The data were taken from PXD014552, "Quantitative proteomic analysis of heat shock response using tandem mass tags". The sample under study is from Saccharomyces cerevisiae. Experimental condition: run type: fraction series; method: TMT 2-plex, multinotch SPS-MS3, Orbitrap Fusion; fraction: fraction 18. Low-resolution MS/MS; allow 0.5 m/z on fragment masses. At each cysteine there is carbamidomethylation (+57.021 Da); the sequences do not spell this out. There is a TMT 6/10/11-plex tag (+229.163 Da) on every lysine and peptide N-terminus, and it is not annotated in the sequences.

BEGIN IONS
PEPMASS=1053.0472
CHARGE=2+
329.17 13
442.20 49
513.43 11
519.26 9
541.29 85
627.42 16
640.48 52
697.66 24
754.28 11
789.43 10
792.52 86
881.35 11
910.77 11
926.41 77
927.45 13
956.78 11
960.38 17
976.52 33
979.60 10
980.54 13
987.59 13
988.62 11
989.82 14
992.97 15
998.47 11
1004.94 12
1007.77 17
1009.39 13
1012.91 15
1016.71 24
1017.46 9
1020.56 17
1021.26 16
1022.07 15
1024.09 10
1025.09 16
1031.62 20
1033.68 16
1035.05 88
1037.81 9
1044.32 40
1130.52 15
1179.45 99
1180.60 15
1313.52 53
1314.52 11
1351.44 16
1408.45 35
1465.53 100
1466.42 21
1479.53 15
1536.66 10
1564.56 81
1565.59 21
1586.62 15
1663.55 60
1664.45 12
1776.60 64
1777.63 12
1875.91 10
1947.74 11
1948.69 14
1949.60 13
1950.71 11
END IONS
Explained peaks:
m/z 519.26: y5
m/z 1021.26: y9
m/z 1179.45: y11
m/z 1351.44: y13
m/z 1408.45: y14
m/z 1465.53: y15
m/z 1564.56: y16
m/z 1663.55: y17
m/z 1776.60: y18
m/z 329.17: b1
m/z 442.20: b2
m/z 541.29: b3
m/z 640.48: b4
m/z 754.28: b6
m/z 926.41: b8
m/z 1313.52: b12
m/z 1586.62: b14
m/z 1009.39: b9-H2O
m/z 1044.32: precursor-H2O 2+
m/z 927.45: b8 iso1
m/z 1180.60: y11 iso1
m/z 1314.52: b12 iso1
m/z 1466.42: y15 iso1
m/z 1565.59: y16 iso1
m/z 1664.45: y17 iso1
m/z 1777.63: y18 iso1
Peptide candidates:
1. VIVVGGGDTGNDCLGTSVR (confidence 99%)
PTMs: only the fixed ones | Theoretical neutral mass: 2104.0786 Da | Bonds covered: 10 of 18 | Species: Saccharomyces cerevisiae | Observed mass: 2104.080 Da | Order not shown by the fragments: G7-D8, T9-G10, N11-D12, C13-L14, G15-R19